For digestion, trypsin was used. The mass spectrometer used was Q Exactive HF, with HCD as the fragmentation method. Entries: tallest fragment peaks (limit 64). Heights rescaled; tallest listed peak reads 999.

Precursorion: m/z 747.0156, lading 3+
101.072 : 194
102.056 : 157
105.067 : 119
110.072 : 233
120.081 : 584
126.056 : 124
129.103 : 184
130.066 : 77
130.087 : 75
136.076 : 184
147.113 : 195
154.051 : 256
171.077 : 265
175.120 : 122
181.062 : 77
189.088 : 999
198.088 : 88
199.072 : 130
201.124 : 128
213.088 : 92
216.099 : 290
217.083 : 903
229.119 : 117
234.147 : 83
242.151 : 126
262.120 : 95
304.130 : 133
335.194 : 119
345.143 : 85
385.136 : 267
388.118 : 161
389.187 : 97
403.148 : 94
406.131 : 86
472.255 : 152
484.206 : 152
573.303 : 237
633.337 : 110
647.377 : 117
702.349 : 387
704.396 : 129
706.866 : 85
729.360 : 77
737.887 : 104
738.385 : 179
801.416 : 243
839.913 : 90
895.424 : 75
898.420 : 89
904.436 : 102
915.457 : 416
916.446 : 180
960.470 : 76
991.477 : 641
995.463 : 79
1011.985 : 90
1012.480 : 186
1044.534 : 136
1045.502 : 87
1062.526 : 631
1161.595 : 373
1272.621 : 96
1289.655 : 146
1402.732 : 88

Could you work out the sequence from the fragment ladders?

Precursor: m/z 747.0156; charge: 3+; neutral mass: 2238.025 Da.

The y-ion series, read from the C-terminus, with a start of 19.018 (water plus a proton):
y1 147.113: +128.095 = K
y2 234.147: +87.034 = S
y3 335.194: +101.047 = T
y4 472.255: +137.061 = H
y5 573.303: +101.048 = T
y6 702.349: +129.046 = E
y7 801.416: +99.067 = V
y8 915.457: +114.041 = N
y9 1062.526: +147.069 = F
y10 1161.595: +99.069 = V
y11 1289.655: +128.060 = Q
y12 1402.732: +113.077 = L/I
What remains between the final y ion and the whole peptide (MH+)? 836.30 = an unresolved gap

From these steps alone: <836.30>LQVFNVETHTSK. L stands for leucine or isoleucine, which have the same mass.

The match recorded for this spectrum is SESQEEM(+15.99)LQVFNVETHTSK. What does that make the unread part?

Gap 836.30 -> SESQEEM(+15.99) (836.286)
Whole peptide: calculated 2238.011 Da, measured 2238.025.

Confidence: 99%
Peak identities: imm Q at 101.072 | imm E at 102.056 | imm H at 110.072 | imm F at 120.081 | y1-H2O at 129.103 | y1-NH3 at 130.087 | y1 at 147.113 | a2 at 189.088 | int. SQ-H2O at 198.088 | b2-H2O at 199.072 | int. VE-CO at 201.124 | int. SQ at 216.099 | b2 at 217.083 | int. VE at 229.119 | y2 at 234.147 | int. LQ at 242.151 | int. FN at 262.120 | y3 at 335.194 | int. ESQ at 345.143 | int. EEM(+15.99)-H2O at 388.118 | int. M(+15.99)LQ at 389.187 | int. EEM(+15.99) at 406.131 | y4 at 472.255 | y5 at 573.303 | y6 at 702.349 | y7 at 801.416 | y14^2+ at 839.913 | y15-H2O^2+ at 895.424 | y15^2+ at 904.436 | y8 at 915.457 | y17^2+ at 1011.985 | y17^2+ isotope at 1012.480 | y9-NH3 at 1045.502 | y9 at 1062.526 | y10 at 1161.595 | y11-NH3 at 1272.621 | y11 at 1289.655 | y12 at 1402.732